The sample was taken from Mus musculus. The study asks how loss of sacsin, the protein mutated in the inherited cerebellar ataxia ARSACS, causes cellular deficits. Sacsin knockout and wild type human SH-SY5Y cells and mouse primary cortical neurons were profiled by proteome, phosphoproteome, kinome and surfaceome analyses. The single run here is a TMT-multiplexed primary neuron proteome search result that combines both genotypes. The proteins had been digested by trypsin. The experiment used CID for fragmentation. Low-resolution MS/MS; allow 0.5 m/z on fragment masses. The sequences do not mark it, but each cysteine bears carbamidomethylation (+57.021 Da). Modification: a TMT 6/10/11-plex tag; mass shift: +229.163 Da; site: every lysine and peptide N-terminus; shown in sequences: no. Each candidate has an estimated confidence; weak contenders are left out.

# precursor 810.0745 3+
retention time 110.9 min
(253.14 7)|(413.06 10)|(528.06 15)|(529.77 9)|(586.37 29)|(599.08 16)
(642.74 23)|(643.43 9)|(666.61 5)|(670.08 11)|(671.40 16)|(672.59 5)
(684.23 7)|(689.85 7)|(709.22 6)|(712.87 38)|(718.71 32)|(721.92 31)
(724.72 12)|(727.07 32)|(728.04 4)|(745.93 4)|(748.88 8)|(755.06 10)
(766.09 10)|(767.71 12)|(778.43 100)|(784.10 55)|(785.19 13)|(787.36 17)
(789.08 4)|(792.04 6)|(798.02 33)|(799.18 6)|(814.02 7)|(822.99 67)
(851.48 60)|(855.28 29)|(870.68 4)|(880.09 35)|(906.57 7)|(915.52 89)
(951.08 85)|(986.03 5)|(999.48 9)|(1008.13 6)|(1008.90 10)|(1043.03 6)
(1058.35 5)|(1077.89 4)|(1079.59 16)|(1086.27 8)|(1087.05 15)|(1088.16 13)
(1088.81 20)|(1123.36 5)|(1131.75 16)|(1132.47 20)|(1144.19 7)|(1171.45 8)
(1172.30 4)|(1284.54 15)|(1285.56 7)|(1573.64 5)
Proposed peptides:
#1 VIEINPYLLGTMAGGAADCSF, near certain, 99%
Modifications: only the fixed ones | Calculated mass: 2427.2017 Da | Precursor error: -0.0 ppm | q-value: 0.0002 | Protein match: Proteasome subunit beta type-5 (Psmb5, O55234) | Taxon: Mus musculus | Termini: one end was not made by the enzyme | Stretches of unproven order: V1-I4, N5-Y7
Explained peaks:
253.14: y2
413.06: y3
528.06: y4
529.77: b7++
586.37: b8++
599.08: y5
642.74: b9++
670.08: y6
671.40: b10++
684.23: b4
709.22: y7-H2O
712.87: b11-H2O++
721.92: b11++
727.07: y7
728.04: y7 13C
766.09: y8-H2O
778.43: b12-H2O++
784.10: y8
785.19: y8 13C
787.36: b12++
814.02: b13-H2O++
822.99: b13++
851.48: b14++
855.28: y9
880.09: b15++
906.57: b16-H2O++
915.52: b16++
951.08: b17++
986.03: y10
999.48: b18-H2O++
1008.90: b18++
1058.35: b7
1079.59: b19-H2O++
1087.05: y11
1088.16: y11 13C
1088.81: b19++
1132.47: b20++
1144.19: y12
1171.45: b8
1172.30: b8 13C
1284.54: b9
1285.56: b9 13C
1573.64: b12